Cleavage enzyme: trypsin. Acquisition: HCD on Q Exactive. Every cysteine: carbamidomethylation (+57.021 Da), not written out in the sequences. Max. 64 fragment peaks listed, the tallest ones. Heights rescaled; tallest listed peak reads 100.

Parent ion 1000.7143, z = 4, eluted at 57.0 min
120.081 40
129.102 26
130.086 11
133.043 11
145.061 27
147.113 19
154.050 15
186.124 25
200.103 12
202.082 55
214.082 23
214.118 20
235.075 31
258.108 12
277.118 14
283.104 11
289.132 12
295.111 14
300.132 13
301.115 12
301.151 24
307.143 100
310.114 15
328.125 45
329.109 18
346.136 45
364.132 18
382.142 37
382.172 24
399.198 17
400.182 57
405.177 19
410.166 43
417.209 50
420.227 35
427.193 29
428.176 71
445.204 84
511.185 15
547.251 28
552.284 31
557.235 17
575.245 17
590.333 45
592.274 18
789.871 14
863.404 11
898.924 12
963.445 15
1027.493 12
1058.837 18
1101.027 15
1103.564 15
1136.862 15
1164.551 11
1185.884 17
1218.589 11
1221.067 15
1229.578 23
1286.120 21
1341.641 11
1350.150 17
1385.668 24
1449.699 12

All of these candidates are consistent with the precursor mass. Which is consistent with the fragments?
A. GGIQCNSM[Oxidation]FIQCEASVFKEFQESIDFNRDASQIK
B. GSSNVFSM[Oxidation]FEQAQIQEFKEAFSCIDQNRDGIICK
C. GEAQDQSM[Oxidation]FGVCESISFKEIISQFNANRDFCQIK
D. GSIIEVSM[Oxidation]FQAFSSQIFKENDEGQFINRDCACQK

Option B.

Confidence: 0.99
Fragment assignments: y2 307.143, b5 445.204, b5-17 428.176, int SN 202.082, a5 417.209, b4 346.136, y5 590.333, b4-18 328.125, imm F 120.081, int FSM[Oxidation] 382.142, y3 420.227, int SM[Oxidation] 235.075, y9^2 552.284, b5-18 427.193, b2 145.061, y1-18 129.102, int NV-28 186.124, int SNV 301.151, y23^2 1385.668, b3-18 214.082, y20^2 1229.578, y21^2 1286.120, int NV 214.118, y1 147.113, int FEQ 405.177, b6 592.274, int FSM[Oxidation]-18 364.132, y26^3 1058.837, b4-17 329.109, y22^2 1350.150, b6-17 575.245, y29^3 1185.884, y28^3 1136.862, y16^2 963.445, y9 1103.564, y18^2 1101.027, int SM[Oxidation]FE 511.185, y20-17^2 1221.067, y13^2 789.871, int FE 277.118, int M[Oxidation]F 295.111, y15^2 898.924, y24^2 1449.699, int EQ 258.108, int QA 200.103, y17^2 1027.493, y2-18 289.132, y14^2 863.404, y22-17^2 1341.641, imm C(cam) 133.043, y1-17 130.086, y10 1218.589